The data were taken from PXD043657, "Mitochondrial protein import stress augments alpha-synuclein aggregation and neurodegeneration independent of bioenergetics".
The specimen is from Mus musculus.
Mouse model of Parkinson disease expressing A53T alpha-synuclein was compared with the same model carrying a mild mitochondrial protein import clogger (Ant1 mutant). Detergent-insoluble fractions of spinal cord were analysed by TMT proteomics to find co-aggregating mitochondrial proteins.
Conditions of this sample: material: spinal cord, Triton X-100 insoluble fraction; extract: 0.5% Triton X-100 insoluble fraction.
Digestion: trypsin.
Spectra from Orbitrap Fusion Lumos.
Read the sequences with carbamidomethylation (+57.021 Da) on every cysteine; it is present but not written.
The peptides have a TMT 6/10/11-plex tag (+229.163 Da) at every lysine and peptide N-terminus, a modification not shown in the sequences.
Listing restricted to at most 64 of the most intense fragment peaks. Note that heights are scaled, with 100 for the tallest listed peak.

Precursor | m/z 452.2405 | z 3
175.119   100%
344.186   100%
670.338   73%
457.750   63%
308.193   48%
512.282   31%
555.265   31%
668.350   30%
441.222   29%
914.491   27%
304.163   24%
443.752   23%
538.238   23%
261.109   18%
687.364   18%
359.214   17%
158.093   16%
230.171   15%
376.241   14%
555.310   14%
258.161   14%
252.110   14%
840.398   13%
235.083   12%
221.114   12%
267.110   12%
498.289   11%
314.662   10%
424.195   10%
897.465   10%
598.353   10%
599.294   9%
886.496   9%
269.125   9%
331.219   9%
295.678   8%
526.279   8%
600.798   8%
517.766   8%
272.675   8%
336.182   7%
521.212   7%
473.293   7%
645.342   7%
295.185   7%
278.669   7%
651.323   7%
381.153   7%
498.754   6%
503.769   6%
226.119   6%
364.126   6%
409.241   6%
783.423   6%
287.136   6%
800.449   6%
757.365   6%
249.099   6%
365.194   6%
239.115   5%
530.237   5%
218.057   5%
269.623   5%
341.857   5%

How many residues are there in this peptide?
9 residues long.

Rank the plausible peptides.
ERGDINHER 99%

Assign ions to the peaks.
175.12: y1, 344.19: b4(2+), 670.34: b4-NH3, 457.75: b6(2+), 555.27: y4, 668.35: y5, 441.22: y3, 914.49: b6, 304.16: y2, 538.24: y4-NH3, 687.36: b4, 359.21: b1, 158.09: y1-NH3, 230.17: cleaved tag, 555.31: b3-NH3, 258.16: b2(2+), 252.11: internal-NH, 840.40: y7, 221.11: y3(2+), 267.11: internal-HE, 498.29: b2-NH3, 424.20: y3-NH3, 897.47: b6-NH3, 886.50: a6, 331.22: a1, 526.28: b7(2+), 517.77: b7-NH3(2+), 651.32: y5-NH3, 381.15: internal-NHE, 498.75: y8(2+), 783.42: b5-NH3, 287.14: y2-NH3, 800.45: b5, 249.10: internal-HE-H2O, 365.19: internal-INH, 239.12: internal-HE-CO, 269.62: y4-NH3(2+)

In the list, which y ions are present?
y1, y2, y3, y4, y5, y7 and y8.